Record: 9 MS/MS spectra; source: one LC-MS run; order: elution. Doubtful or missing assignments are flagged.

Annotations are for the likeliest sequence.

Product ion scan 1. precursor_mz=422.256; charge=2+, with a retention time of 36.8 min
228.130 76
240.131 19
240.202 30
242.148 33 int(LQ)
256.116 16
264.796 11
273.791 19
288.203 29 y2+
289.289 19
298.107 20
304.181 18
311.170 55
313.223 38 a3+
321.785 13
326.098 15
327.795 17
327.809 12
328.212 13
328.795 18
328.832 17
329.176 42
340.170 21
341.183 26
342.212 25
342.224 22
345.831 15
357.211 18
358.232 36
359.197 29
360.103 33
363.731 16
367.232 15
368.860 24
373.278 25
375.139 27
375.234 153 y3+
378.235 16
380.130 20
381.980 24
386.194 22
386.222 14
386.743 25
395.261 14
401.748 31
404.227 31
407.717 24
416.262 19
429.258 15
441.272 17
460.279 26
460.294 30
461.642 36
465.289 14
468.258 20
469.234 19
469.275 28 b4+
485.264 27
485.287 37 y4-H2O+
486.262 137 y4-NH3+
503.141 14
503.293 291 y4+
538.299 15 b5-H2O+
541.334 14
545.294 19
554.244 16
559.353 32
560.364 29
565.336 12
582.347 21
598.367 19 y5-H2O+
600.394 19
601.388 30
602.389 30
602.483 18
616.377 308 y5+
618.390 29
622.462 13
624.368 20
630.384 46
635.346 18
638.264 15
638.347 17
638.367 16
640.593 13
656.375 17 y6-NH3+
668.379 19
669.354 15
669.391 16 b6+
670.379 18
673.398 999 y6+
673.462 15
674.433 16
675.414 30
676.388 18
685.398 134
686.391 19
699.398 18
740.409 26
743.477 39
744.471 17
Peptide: [Carbamidomethyl]-LGLQSLR 85%; else something else 15%

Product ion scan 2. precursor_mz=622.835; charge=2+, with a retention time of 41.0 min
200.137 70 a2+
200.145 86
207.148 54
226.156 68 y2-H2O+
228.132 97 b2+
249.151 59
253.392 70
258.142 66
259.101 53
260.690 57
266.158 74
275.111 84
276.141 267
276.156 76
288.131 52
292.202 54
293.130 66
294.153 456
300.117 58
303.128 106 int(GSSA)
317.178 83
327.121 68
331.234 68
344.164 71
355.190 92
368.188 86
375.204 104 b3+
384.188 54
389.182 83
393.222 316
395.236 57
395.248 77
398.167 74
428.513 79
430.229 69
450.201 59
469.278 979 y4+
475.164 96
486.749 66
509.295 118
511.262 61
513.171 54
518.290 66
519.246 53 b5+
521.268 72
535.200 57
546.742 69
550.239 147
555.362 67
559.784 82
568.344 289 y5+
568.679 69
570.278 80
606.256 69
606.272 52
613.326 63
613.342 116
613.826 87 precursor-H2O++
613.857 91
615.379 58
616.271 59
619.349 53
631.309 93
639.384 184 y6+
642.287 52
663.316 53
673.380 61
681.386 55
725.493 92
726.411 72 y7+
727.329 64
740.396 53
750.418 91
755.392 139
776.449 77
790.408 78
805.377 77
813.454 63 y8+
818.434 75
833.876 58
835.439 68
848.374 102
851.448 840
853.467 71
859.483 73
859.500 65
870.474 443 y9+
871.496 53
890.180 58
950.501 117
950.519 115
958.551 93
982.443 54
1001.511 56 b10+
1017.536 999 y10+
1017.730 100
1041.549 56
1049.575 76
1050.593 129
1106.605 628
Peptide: [Carbamidomethyl]-GIFGSSAVPQPK 70%; else something else 30%

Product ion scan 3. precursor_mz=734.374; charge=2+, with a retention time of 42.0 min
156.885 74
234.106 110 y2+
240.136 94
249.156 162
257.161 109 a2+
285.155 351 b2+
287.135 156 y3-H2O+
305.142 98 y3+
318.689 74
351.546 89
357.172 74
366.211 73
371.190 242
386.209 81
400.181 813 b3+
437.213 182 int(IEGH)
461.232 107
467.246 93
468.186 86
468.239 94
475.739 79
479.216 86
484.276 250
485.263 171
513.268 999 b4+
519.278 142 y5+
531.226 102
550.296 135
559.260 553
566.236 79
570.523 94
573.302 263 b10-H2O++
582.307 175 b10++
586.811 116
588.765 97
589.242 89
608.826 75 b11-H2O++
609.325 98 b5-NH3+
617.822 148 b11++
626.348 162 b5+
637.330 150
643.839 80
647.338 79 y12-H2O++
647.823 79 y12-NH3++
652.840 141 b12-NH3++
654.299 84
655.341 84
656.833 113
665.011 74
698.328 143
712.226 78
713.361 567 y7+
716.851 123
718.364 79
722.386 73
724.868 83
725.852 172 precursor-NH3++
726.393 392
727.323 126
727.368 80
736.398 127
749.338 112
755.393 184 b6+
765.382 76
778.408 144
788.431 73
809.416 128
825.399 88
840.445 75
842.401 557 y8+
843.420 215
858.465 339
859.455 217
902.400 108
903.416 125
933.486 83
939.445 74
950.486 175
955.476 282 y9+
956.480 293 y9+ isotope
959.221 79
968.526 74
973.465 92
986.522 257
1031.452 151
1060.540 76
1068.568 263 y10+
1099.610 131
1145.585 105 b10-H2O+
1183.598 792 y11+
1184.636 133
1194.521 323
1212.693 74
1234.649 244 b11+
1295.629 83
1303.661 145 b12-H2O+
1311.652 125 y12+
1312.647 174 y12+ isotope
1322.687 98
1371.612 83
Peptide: [Carbamidomethyl]-VQDLIEGHLTASQ 85%; else something else 15%

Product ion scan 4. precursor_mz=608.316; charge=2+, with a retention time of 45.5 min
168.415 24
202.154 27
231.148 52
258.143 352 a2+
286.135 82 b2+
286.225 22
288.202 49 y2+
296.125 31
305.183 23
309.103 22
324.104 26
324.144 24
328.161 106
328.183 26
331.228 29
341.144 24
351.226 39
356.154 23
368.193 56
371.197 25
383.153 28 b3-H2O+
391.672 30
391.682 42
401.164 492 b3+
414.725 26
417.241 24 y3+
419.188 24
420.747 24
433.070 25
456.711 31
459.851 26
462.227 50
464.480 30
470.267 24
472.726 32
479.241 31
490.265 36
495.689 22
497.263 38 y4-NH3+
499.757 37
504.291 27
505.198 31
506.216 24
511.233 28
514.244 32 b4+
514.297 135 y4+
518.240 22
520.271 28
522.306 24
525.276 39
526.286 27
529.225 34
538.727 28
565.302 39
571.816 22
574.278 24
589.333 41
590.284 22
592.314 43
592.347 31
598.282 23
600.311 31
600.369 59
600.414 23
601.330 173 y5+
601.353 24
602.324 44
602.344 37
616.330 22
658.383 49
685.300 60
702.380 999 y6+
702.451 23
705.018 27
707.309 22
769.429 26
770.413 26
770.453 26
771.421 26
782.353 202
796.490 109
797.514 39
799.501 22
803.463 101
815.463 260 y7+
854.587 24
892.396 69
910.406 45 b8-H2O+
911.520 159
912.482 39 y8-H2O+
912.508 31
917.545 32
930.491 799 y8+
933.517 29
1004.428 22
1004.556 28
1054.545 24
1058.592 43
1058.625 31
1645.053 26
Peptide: [Carbamidomethyl]-DLDITSPELR 55%; else D[Carbamidomethyl]LDITSPELR 10%; else something else 35%
The fragments leave the site open.

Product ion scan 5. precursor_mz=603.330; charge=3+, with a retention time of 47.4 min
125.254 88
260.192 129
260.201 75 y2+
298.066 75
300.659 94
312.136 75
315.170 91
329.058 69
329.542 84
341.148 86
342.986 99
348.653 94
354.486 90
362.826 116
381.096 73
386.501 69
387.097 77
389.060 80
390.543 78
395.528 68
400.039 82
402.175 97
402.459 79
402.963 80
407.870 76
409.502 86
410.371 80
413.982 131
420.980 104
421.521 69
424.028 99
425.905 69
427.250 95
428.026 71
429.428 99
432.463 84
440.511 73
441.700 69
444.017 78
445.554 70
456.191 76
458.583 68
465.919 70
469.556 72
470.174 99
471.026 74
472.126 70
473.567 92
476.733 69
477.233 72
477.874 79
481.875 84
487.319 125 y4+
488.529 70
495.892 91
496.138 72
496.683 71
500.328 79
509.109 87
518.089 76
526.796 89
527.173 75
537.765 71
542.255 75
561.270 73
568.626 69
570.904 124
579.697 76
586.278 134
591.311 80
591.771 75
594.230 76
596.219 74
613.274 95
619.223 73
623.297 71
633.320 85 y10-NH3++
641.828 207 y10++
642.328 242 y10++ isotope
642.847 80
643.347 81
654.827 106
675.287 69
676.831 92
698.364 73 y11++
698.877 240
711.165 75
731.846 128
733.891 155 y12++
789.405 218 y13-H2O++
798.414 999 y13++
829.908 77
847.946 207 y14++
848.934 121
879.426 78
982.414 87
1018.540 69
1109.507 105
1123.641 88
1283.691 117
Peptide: LVEALC[Carbamidomethyl]AEH[Carbamidomethyl]QINLIK 60%; else LVEALC[Carbamidomethyl]AE[Carbamidomethyl]HQINLIK 10%; else something else 30%
The fragments leave the site open.

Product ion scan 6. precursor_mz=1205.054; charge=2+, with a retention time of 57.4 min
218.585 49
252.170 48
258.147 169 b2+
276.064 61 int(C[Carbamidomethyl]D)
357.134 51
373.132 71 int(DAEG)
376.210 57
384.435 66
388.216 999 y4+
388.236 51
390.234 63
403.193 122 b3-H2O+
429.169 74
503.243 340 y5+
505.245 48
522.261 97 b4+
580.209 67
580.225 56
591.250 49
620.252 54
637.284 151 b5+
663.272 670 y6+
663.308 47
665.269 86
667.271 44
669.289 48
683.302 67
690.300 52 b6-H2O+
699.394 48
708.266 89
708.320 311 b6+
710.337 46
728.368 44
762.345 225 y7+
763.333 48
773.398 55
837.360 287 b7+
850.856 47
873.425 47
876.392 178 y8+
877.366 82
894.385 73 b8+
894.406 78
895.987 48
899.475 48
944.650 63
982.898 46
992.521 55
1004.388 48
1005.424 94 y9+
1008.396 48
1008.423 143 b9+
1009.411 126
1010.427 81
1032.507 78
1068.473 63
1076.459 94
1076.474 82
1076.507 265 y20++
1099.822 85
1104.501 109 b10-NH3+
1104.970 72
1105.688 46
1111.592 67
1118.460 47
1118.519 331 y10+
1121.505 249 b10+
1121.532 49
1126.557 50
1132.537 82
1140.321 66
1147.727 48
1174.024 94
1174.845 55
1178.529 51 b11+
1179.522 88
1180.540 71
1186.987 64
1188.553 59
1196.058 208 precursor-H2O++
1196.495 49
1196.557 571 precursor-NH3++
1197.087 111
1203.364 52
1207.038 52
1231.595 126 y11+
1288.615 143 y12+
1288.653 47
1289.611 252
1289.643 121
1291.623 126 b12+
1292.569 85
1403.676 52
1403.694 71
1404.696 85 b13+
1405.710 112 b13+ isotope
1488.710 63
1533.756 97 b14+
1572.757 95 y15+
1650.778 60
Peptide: [Carbamidomethyl]-ISYTDAEGNLGLLENVC[Carbamidomethyl]DPSGK 40%; else something else 60%

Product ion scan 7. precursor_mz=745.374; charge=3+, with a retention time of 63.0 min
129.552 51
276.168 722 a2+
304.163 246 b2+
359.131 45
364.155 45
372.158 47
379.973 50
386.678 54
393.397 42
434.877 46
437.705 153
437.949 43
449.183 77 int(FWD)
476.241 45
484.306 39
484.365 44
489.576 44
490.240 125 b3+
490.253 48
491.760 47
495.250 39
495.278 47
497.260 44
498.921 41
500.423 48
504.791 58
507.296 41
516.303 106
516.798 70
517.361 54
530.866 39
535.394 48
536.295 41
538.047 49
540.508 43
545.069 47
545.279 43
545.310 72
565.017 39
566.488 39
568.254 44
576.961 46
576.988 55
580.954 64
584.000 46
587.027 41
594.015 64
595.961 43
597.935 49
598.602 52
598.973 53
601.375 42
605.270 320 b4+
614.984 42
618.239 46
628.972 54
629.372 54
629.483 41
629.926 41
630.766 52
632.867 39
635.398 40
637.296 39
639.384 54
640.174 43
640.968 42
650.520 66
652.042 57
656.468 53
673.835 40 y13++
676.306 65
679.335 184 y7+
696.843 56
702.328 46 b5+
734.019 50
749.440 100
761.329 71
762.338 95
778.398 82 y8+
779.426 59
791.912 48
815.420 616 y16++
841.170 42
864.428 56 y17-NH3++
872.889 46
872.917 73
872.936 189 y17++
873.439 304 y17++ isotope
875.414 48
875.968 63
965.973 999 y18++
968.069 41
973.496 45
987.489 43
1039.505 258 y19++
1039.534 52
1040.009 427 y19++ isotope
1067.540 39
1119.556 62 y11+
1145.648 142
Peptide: [Carbamidomethyl]-VFWDPSVNLFGHVGSTTASR 35%; else something else 65%

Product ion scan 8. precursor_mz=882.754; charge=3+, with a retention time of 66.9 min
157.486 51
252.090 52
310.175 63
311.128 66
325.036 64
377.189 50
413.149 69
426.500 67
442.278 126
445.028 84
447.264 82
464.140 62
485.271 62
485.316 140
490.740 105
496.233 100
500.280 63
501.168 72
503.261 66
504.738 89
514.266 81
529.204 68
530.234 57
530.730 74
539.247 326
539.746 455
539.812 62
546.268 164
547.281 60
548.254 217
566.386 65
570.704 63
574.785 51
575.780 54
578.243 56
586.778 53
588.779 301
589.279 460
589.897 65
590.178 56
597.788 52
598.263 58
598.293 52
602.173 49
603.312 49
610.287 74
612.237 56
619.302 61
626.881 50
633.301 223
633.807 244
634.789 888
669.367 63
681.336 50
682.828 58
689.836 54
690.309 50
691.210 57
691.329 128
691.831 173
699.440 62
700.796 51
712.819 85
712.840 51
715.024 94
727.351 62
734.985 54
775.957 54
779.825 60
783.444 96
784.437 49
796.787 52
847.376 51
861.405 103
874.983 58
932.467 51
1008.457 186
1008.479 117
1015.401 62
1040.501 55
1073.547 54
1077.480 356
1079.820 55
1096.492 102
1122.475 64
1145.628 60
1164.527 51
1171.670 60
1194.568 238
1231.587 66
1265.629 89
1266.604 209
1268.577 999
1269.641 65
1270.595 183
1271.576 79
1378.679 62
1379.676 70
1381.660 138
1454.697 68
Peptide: no peptide assigned

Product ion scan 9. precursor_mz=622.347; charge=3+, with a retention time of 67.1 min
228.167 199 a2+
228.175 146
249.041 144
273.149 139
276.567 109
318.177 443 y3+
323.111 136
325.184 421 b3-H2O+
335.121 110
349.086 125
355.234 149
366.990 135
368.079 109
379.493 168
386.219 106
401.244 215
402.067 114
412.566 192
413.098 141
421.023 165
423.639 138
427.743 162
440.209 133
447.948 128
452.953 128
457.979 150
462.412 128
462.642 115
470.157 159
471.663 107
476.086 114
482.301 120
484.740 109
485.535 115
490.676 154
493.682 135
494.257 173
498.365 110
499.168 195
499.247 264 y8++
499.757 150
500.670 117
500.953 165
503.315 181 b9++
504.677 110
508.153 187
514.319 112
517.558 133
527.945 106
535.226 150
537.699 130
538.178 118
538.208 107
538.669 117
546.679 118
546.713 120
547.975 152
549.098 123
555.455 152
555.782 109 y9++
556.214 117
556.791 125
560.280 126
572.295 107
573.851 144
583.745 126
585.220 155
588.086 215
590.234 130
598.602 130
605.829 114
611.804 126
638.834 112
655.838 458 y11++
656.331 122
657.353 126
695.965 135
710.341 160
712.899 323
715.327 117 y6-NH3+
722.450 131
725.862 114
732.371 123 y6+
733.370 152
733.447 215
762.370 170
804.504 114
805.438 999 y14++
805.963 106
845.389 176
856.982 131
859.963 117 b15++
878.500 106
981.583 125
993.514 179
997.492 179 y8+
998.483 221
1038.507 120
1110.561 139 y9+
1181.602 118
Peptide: [Carbamidomethyl]-VVSVLTVLHQDWLNGK 70%; else something else 30%

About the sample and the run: The sample comes from Homo sapiens. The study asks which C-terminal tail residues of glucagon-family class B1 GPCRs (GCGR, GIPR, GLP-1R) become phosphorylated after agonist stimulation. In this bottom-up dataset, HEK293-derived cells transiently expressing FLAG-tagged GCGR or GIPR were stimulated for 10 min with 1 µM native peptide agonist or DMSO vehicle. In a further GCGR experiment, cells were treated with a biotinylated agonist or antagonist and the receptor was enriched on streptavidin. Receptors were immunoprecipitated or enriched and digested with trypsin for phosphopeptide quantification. Sample details: strain: FreeStyle 293-F; material: cells; treatment: GIP (1-42); dose: 1 µM; time: 10 min. Proteins were cut into peptides with trypsin.